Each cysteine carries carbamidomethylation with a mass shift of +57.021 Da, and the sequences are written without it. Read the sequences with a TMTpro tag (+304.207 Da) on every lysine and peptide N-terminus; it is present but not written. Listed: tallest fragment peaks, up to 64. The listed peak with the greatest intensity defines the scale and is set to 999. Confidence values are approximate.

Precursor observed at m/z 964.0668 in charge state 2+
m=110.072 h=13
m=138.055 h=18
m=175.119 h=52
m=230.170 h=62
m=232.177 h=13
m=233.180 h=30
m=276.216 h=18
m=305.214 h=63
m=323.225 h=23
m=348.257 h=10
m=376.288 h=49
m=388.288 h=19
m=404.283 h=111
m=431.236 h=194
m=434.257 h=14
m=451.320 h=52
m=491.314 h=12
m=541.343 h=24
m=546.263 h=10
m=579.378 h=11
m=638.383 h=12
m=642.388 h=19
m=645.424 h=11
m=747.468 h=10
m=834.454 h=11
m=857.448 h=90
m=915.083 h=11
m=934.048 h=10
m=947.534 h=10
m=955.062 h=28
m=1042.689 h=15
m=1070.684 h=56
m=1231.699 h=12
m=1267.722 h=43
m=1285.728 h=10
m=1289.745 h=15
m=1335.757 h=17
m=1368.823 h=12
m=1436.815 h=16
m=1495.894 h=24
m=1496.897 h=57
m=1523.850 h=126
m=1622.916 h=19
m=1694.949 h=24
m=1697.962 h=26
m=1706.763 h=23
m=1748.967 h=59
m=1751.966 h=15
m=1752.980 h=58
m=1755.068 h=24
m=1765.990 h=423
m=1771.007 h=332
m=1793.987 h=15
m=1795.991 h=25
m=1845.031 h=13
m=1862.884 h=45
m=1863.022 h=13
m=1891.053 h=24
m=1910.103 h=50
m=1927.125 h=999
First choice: VSFKPTLDQQR
Certainty: 99%
Mods: only the fixed ones | Chemical formula: C74[13C]14H145N19[15N]4O24 | Precursor mass error: +0.3 ppm | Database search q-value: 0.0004 | Protein: Inter-alpha-trypsin inhibitor heavy chain H3 (LOC103060236, A0A9F2WBZ4) | Position in protein: 223-233 | Precursor neutral mass: 1926.119 Da
Marked peaks:
m=110.072 h=13 ?
m=138.055 h=18 ?
m=175.119 h=52 y1
m=230.170 h=62 ?
m=232.177 h=13 ?
m=233.180 h=30 ?
m=276.216 h=18 ?
m=305.214 h=63 intact tag
m=323.225 h=23 ?
m=348.257 h=10 ?
m=376.288 h=49 a1
m=388.288 h=19 ?
m=404.283 h=111 b1
m=431.236 h=194 y3
m=434.257 h=14 ?
m=451.320 h=52 ?
m=491.314 h=12 b2
m=541.343 h=24 ?
m=546.263 h=10 y4
m=579.378 h=11 ?
m=638.383 h=12 b3
m=642.388 h=19 ?
m=645.424 h=11 ?
m=747.468 h=10 ?
m=834.454 h=11 ?
m=857.448 h=90 y7
m=915.083 h=11 ?
m=934.048 h=10 ?
m=947.534 h=10 ?
m=955.062 h=28 prec-H2O²⁺
m=1042.689 h=15 a4
m=1070.684 h=56 b4
m=1231.699 h=12 ?
m=1267.722 h=43 ?
m=1285.728 h=10 ?
m=1289.745 h=15 y8
m=1335.757 h=17 ?
m=1368.823 h=12 ?
m=1436.815 h=16 y9
m=1495.894 h=24 ?
m=1496.897 h=57 b8
m=1523.850 h=126 y10
m=1622.916 h=19 ?
m=1694.949 h=24 ?
m=1697.962 h=26 ?
m=1706.763 h=23 ?
m=1748.967 h=59 ?
m=1751.966 h=15 ?
m=1752.980 h=58 ?
m=1755.068 h=24 ?
m=1765.990 h=423 ?
m=1771.007 h=332 ?
m=1793.987 h=15 ?
m=1795.991 h=25 ?
m=1845.031 h=13 ?
m=1862.884 h=45 ?
m=1863.022 h=13 ?
m=1891.053 h=24 ?
m=1910.103 h=50 ?
m=1927.125 h=999 prec

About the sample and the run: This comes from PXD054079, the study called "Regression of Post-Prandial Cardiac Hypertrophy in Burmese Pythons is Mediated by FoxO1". Species: Python bivittatus. Conditions of this sample: material: heart ventricle tissue; mixed: pooled feeding timepoints (TMT multiplex). Digestion of the proteins employed trypsin. The mass spectrometer used for acquisition was Q Exactive HF-X. The peak lists were processed by MaxQuant, which moves fragments of known charge to their 1+ m/z.